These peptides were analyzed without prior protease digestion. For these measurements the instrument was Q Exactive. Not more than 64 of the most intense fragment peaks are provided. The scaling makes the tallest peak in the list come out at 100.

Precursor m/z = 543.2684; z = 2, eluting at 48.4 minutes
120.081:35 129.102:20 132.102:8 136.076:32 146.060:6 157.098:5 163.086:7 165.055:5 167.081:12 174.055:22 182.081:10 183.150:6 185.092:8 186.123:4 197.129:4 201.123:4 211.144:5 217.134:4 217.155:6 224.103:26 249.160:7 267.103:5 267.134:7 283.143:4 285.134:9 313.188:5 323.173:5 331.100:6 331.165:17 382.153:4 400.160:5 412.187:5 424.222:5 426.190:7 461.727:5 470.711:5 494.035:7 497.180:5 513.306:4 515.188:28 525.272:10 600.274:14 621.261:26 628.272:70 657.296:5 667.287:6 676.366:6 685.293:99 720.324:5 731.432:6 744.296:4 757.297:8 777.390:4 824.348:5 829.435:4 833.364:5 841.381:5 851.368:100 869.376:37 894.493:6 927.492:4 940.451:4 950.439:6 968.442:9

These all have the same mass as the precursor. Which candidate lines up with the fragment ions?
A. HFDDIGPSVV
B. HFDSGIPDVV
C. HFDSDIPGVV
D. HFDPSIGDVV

A

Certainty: very strong, 99%
Peak annotations:
F immonium 120.081
int. PS-28 157.098
int. PS-18 167.081
int. PS 185.092
y2 217.155
b2 285.134
b3-18 382.153
b3 400.160
b8-18(2+) 426.190
b4-18 497.180
b4 515.188
a5 600.274
b5 628.272
a6 657.296
b6-18 667.287
b6 685.293
a8 841.381
b8-18 851.368
b8 869.376
a9 940.451
b9-18 950.439
b9 968.442